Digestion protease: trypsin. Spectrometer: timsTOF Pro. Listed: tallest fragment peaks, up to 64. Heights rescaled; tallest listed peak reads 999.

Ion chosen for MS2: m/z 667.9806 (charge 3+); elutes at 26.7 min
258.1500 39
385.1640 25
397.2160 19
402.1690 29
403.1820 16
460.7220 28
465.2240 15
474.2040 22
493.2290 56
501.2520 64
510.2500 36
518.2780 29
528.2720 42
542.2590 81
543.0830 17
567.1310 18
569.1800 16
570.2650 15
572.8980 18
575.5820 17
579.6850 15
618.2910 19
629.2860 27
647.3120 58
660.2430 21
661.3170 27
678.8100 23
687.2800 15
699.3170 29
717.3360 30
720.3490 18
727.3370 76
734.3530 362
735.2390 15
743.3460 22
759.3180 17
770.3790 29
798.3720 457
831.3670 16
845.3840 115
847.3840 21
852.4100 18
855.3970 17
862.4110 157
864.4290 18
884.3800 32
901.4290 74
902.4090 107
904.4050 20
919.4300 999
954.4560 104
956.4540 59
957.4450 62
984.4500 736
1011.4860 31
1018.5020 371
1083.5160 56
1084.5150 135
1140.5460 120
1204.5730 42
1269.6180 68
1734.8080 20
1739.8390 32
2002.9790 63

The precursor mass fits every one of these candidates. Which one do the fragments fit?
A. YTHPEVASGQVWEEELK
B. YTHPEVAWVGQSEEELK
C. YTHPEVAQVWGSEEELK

B, sequence YTHPEVAWVGQSEEELK.

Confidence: confident, 99%
Peaks accounted for: b3 402.1690, y4-17 501.2520, y4 518.2780, b9(2+) 542.2590, y5 647.3120, b6 727.3370, y6 734.3530, a7 770.3790, b7 798.3720, y7-17 845.3840, y7 862.4110, y8-18 901.4290, y8-17 902.4090, y8 919.4300, a8 956.4540, b8 984.4500, y9 1018.5020, b9 1083.5160, b10 1140.5460, y10 1204.5730